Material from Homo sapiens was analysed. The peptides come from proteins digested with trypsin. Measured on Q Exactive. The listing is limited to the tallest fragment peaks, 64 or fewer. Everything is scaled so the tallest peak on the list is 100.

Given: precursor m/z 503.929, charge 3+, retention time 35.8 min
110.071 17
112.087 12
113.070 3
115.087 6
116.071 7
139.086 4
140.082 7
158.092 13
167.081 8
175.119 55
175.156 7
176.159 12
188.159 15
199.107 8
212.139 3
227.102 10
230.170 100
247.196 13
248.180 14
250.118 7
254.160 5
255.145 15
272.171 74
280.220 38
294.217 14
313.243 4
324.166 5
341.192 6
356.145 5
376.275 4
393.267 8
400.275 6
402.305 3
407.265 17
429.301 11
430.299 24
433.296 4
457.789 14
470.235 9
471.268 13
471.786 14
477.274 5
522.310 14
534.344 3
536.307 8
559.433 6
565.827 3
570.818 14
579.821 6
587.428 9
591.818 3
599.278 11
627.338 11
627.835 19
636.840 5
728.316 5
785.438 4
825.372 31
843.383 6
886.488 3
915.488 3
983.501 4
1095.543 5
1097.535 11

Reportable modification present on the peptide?
Yes. To be listed: a TMT 6/10/11-plex tag on the N-terminus, a TMT 6/10/11-plex tag on K1 and phosphorylation on S6.

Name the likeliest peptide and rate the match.
  [TMT6plex]-K[TMT6plex]PEEES[Phospho]PR | 0.99

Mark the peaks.
* 112.087 = R-17 immonium
* 158.092 = y1-17
* 175.119 = y1
* 230.170 = intact tag
* 254.160 = y2-18
* 255.145 = y2-17
* 272.171 = y2
* 294.217 = b1(2+)
* 341.192 = y3-98
* 356.145 = internal PEE
* 407.265 = b3(2+)
* 470.235 = y4-98
* 471.268 = p-98(3+)
* 471.786 = b4(2+)
* 536.307 = b5(2+)
* 559.433 = a1
* 570.818 = b6-98(2+)
* 587.428 = b1
* 599.278 = y5-98
* 728.316 = y6-98
* 825.372 = y7-98

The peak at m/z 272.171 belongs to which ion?
m/z 272.171 corresponds to y2, i.e. the last 2 residues (PR), charge 1+.

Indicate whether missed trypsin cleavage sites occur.
No missed sites.

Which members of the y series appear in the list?
y1 and y2.